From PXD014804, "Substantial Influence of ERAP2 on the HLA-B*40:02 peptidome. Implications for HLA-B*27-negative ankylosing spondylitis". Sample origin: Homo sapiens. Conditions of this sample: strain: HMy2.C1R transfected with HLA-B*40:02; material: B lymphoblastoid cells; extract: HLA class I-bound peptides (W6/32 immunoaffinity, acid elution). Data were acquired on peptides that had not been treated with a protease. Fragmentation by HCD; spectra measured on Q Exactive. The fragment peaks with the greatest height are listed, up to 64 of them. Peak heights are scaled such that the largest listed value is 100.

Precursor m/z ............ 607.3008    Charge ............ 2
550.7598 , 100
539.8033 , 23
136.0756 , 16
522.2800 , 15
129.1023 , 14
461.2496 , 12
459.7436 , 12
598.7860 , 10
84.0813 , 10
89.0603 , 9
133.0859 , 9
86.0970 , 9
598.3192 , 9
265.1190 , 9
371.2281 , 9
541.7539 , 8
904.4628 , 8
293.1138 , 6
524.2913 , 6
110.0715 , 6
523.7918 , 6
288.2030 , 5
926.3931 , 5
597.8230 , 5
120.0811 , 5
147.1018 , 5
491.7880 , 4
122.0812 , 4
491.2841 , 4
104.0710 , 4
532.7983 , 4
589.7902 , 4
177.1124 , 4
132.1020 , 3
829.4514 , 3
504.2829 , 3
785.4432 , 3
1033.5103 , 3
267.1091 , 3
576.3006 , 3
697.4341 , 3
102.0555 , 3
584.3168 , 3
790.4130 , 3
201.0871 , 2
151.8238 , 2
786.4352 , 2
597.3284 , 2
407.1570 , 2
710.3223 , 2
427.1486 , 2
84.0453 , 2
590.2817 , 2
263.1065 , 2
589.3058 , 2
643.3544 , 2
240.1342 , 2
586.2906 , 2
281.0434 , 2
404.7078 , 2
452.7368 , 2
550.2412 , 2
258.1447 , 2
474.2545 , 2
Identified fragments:
132.10  y1
288.20  y2
504.28  y4
461.25  y7²⁺
293.11  b2
407.16  b3
710.32  b5
926.39  b7
541.75  b8²⁺
643.35  y5-NH3
790.41  y6-NH3
904.46  y7-NH3
452.74  y7-NH3²⁺
1033.51  y8-NH3
265.12  a2
598.79  precursor-NH3²⁺
84.05  Imm-E-H2O
86.10  Imm-L/I
102.06  Imm-E
120.08  Imm-F
136.08  Imm-Y
Candidate: YENFRSERL (prob. 98%)
PTMs: none | Chemical formula: C53H80N16O17 | Calculated monoisotopic mass: 1212.5887 Da | Intensity explained: 27% | Bonds covered: 5 of 8 | Protein match: Septin-2 (SEPTIN2, Q15019) | Taxon: Homo sapiens | Order not fixed by the main ion series: Y1-E2, F4-R5, S6-E7